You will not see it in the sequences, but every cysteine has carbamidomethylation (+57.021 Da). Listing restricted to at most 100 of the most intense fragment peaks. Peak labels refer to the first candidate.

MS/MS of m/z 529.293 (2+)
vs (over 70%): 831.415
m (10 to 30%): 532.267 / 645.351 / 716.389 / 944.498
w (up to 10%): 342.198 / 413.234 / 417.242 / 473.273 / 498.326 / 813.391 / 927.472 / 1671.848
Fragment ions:
* 417.242 = y3 +ELR
* 532.267 = y4 +D
* 645.351 = y5 +I
* 716.389 = y6 +A
* 831.415 = y7 +D
* 944.498 = y8 +L
* 342.198 = b3 +LLD
* 413.234 = b4 +A
* 927.472 = y8-NH3
Best match: LLDAIDELR, probability 0.99
Theoretical neutral mass: 1056.5815 Da
Explained intensity: 96%
Protein match: Uncharacterized protein (PDIGIT_LOCUS13086, A0A9W4XYL3)
Protein's organism: Periconia digitata
Neutral mass: 1056.571 Da

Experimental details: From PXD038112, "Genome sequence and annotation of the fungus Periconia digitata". The sample comes from Periconia digitata. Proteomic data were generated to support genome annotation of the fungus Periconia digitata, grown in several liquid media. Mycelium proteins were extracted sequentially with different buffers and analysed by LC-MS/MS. Recorded for this sample: strain: Y3 (CNCM I-4278); material: mycelium. For digestion, trypsin was used. Acquisition was done on timsTOF Pro.